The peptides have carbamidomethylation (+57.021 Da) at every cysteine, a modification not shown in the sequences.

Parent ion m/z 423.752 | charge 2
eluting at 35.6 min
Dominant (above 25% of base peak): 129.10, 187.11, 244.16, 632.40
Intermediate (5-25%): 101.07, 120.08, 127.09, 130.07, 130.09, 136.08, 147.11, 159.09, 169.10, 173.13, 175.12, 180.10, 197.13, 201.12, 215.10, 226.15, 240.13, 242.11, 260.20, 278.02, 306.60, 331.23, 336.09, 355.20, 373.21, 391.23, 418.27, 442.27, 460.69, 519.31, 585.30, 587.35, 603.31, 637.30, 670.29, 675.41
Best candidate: DVITSALK
Match confidence: 0.99
Next best: none
Chemical formula: C37H67N9O13; Share of listed intensity explained: 56%; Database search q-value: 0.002; From protein: Phenolphthiocerol/phthiocerol polyketide synthase subunit D (ppsD, P9WQE3); Neutral mass: 845.489 Da; Stretches of unproven order: D1-V2
Assigned peaks:
| m/z | ion |
|---|---|
| 129.10 | y1-H2O |
| 130.09 | y1-NH3 |
| 147.11 | y1 |
| 187.11 | a2 |
| 201.12 | y4-NH3++ |
| 215.10 | b2 |
| 260.20 | y2 |
| 331.23 | y3 |
| 373.21 | internal-ITSA |
| 418.27 | y4 |
| 519.31 | y5 |
| 632.40 | y6 |

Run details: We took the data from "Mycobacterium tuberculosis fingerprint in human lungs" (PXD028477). The study's record names Homo sapiens and Mycobacterium tuberculosis H37Rv. Sample conditions: material: exhaled breath condensate; extract: total protein, trypsin digest. Digestion enzyme: trypsin. MS/MS acquired on Q Exactive HF-X.